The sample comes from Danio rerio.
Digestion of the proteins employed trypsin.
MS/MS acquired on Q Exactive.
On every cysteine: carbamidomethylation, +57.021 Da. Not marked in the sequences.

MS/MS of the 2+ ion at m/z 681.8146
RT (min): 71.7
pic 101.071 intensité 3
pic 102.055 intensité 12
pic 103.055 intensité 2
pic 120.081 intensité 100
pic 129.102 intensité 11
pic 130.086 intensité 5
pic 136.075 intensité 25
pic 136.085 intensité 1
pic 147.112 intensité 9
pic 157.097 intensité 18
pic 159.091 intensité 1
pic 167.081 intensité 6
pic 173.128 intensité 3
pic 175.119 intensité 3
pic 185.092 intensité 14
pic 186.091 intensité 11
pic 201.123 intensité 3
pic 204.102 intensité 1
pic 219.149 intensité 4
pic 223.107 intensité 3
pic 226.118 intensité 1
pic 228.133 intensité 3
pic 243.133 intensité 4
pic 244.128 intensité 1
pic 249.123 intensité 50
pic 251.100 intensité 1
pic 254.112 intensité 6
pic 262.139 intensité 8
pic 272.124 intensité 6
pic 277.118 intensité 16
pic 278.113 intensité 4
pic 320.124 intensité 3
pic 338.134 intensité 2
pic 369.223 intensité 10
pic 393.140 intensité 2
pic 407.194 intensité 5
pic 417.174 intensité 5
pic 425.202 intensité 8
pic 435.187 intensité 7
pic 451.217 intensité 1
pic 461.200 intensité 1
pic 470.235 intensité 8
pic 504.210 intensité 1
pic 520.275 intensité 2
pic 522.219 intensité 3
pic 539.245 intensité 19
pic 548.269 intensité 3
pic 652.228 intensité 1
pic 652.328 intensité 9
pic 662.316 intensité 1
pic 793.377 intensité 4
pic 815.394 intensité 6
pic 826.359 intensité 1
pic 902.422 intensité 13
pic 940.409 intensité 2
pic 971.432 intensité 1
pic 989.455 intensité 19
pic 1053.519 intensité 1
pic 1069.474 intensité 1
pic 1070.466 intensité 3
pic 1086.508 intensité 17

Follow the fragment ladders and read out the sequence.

The 2+ precursor at m/z 681.8146 corresponds to a neutral mass of 1361.615 Da.

Reading from the C-terminal end, the y series starts at water plus a proton (19.018):
y1 147.112: +128.094 = K
y2 262.139: +115.027 = D
y3 425.202: +163.063 = Y
y4 539.245: +114.043 = N
y5 652.328: +113.083 = L/I
y6 815.394: +163.066 = Y
y7 902.422: +87.028 = S
y8 989.455: +87.033 = S
y9 1086.508: +97.053 = P
MH+ - last y ion: 276.11 = a mass that would fit E + F

b ions in order from the N-terminus, measured from a proton (1.007):
b2 277.118: +276.111 = a mass that would fit E + F
b4 461.200: +184.082 = a mass that would fit P + S

Result: (276.111 Da)PSSYLNYDK, incomplete where a mass is shown. Each L may be isoleucine.

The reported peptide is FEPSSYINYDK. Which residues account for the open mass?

FE accounts for the 276.111 gap (calc. 276.111).
Its calculated mass is 1361.614 Da, and the precursor gives 1361.615.

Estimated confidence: 0.99
Assigned peaks: 102.055 = imm(E), 120.081 = imm(F), 129.102 = y1-H2O+, 130.086 = y1-NH3+, 136.075 = imm(Y), 147.112 = y1+, 157.097 = int PS-CO, 167.081 = int PS-H2O, 185.092 = int PS, 223.107 = int SY-CO, 228.133 = int IN, 244.128 = y2-H2O+, 249.123 = a2+, 251.100 = int SY, 254.112 = int PSS-H2O, 262.139 = y2+, 272.124 = int PSS, 277.118 = b2+, 278.113 = int NY, 320.124 = int SSY-H2O, 338.134 = int SSY, 393.140 = int NYD, 407.194 = y3-H2O+, 425.202 = y3+, 435.187 = int PSSY, 451.217 = int SSYI, 461.200 = b4+, 522.219 = y4-NH3+, 539.245 = y4+, 548.269 = int PSSYI, 652.328 = y5+, 662.316 = int PSSYIN, 815.394 = y6+, 902.422 = y7+, 989.455 = y8+, 1069.474 = y9-NH3+, 1086.508 = y9+